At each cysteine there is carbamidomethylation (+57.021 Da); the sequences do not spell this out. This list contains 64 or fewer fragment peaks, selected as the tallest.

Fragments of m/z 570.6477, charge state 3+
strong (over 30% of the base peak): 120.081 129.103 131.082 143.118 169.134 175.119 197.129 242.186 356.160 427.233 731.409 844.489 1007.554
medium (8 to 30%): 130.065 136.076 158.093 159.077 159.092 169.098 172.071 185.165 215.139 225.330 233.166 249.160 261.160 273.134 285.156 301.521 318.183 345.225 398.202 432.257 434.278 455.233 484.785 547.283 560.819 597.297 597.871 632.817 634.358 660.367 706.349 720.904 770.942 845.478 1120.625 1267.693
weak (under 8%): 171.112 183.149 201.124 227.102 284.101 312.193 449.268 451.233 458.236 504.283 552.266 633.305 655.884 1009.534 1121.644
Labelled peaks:
m/z 175.119: y1
m/z 432.257: y3
m/z 547.283: y4
m/z 660.367: y5
m/z 731.409: y6
m/z 844.489: y7
m/z 1007.554: y8
m/z 504.283: y8 2+
m/z 1120.625: y9
m/z 560.819: y9 2+
m/z 1267.693: y10
m/z 634.358: y10 2+
m/z 159.077: b2
m/z 158.093: y1-NH3
m/z 131.082: a2
m/z 285.156: internal NGL
m/z 318.183: internal GLF
m/z 120.081: F immonium
m/z 136.076: Y immonium
Best hit: SANGLFLYLALDKER (confidence 0.99)
Precursor mass error: +3.8 ppm | Cleavages seen: 10 of 14

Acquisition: The origin of the sample is Streptomyces peucetius subsp. caesius. Digestion: trypsin. Mass spectrometer: Q Exactive HF. Fragmentation method: HCD.